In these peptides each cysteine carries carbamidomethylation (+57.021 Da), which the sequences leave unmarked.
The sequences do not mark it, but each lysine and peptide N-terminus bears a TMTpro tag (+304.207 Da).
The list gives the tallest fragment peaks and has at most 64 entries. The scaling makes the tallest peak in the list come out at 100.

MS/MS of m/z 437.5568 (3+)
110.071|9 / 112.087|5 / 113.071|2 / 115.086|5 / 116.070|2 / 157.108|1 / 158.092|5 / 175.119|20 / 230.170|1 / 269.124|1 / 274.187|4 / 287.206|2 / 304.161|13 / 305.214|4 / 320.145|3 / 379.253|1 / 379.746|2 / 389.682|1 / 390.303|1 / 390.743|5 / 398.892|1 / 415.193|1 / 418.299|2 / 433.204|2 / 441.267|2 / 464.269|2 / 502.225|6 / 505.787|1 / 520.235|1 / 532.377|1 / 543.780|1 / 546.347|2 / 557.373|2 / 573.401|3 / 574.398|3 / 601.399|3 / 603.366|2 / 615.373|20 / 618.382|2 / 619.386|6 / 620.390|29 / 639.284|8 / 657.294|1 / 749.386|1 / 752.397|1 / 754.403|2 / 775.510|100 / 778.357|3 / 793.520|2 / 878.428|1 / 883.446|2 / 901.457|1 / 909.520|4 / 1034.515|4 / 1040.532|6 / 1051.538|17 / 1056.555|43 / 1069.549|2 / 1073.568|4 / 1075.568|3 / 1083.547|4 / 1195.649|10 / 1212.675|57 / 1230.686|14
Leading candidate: IRHS(ph)EER
P(correct): 0.99
Alternative assignments: -
Monoisotopic mass: 1309.6465 Da | Mass error: +1.6 ppm | Bonds covered: 5 of 6 | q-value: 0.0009 | Taxon: Rattus norvegicus
Fragment ions:
110.071|9 "immonium H" / 112.087|5 "immonium R-NH3" / 113.071|2 "?" / 115.086|5 "?" / 116.070|2 "?" / 157.108|1 "y1-H2O" / 158.092|5 "y1-NH3" / 175.119|20 "y1" / 230.170|1 "?" / 269.124|1 "?" / 274.187|4 "?" / 287.206|2 "?" / 304.161|13 "y2" / 305.214|4 "whole tag" / 320.145|3 "y5-H3PO4^2" / 379.253|1 "?" / 379.746|2 "?" / 389.682|1 "?" / 390.303|1 "a1" / 390.743|5 "b4-H3PO4^2" / 398.892|1 "?" / 415.193|1 "y3-H2O" / 418.299|2 "b1" / 433.204|2 "y3" / 441.267|2 "?" / 464.269|2 "?" / 502.225|6 "y4-H3PO4" / 505.787|1 "?" / 520.235|1 "?" / 532.377|1 "?" / 543.780|1 "?" / 546.347|2 "?" / 557.373|2 "b2-NH3" / 573.401|3 "?" / 574.398|3 "b2" / 601.399|3 "?" / 603.366|2 "?" / 615.373|20 "?" / 618.382|2 "?" / 619.386|6 "?" / 620.390|29 "?" / 639.284|8 "y5-H3PO4" / 657.294|1 "?" / 749.386|1 "?" / 752.397|1 "?" / 754.403|2 "?" / 775.510|100 "?" / 778.357|3 "?" / 793.520|2 "?" / 878.428|1 "?" / 883.446|2 "?" / 901.457|1 "?" / 909.520|4 "b5-H3PO4" / 1034.515|4 "?" / 1040.532|6 "?" / 1051.538|17 "?" / 1056.555|43 "?" / 1069.549|2 "?" / 1073.568|4 "?" / 1075.568|3 "?" / 1083.547|4 "?" / 1195.649|10 "?" / 1212.675|57 "?" / 1230.686|14 "?"

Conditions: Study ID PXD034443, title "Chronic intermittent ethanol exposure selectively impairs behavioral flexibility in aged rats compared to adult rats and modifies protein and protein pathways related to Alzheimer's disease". Sample source (organism): Rattus norvegicus. Sample conditions: material: hippocampus; time: aged (70 weeks old at start); extract: phosphopeptide enrichment; tmt mix: ethanol gavage and water gavage rats; fraction: 4. Peptides were generated by digestion with trypsin. Data acquired on Q Exactive HF.